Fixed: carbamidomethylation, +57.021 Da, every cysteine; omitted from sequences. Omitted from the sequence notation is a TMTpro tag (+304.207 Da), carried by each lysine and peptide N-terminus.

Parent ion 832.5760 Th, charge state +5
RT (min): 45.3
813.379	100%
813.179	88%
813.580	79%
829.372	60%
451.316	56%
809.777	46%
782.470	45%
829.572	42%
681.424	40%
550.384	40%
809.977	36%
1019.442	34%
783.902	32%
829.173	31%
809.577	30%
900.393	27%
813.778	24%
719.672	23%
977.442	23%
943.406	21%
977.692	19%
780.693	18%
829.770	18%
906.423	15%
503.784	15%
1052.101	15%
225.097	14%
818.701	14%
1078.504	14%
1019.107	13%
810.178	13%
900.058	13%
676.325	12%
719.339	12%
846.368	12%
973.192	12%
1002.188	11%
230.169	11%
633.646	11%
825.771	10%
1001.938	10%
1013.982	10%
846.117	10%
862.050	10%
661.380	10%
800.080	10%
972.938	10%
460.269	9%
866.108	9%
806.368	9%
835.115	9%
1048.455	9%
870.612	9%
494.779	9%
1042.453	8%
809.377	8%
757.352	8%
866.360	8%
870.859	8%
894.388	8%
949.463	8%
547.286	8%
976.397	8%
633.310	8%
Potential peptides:
1. RHEEQQRELEEEEENS[Phospho]DEDELDSHTMVK, 0.50
2. RHEEQQRELEEEEENSDEDELDS[Phospho]HTMVK, 0.40
Same sequence; the site is what is uncertain.
Fragment matches under the best match:
prec-NH3⁵⁺ iso1	829.372
y1	451.316
y4	782.470
prec-NH3⁵⁺ iso2	829.572
y3	681.424
y2	550.384
prec-NH3⁵⁺	829.173
b14³⁺ iso1	719.672
prec-NH3⁵⁺ iso3	829.770
y6²⁺	503.784
b14²⁺	1078.504
b13³⁺	676.325
b14³⁺	719.339
b12³⁺ iso1	633.646
b13²⁺	1013.982
y5²⁺	460.269
y6-H2O²⁺	494.779
b15³⁺	757.352
b12²⁺	949.463
b10³⁺	547.286
b12³⁺	633.310

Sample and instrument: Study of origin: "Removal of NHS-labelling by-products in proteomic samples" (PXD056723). Species in the dataset: Homo sapiens and Bos taurus. Sample conditions: strain: Expi293; material: cell line tryptic peptides; treatment: pooled quench conditions; extract: phosphopeptide enriched (Zr IMAC); pooled channels: Tris, hydroxylamine, methylamine quench. The digest was prepared with trypsin. The fragmentation method was HCD, and the measurements were made on Orbitrap Ascend.